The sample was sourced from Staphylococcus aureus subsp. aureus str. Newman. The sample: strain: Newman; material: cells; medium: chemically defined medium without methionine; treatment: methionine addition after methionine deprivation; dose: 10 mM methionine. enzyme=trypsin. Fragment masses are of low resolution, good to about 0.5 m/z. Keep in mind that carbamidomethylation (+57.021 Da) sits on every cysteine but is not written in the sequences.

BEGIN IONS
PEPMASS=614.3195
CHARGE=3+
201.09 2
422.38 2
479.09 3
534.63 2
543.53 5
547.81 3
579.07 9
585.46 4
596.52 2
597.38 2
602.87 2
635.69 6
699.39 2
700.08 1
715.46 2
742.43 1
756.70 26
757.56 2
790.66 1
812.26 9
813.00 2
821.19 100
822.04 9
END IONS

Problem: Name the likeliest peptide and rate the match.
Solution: SLENQLAELKYDYVR, firm

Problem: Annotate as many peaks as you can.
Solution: 821.19 = y13(2+), 756.70 = y12(2+), 812.26 = y13-H2O(2+), 579.07 = y9(2+), 635.69 = y10(2+), 543.53 = y8(2+), 585.46 = y14(3+), 547.81 = y13(3+), 479.09 = y7(2+), 699.39 = y11(2+), 715.46 = y5

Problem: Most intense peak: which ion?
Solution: You are looking at y13(2+) at m/z 821.19, which corresponds to the last 13 residues (ENQLAELKYDYVR), charge 2+.

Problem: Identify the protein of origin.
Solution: Uncharacterized protein (NWMN_2160, A0A0H3KI87), residues 2 to 16.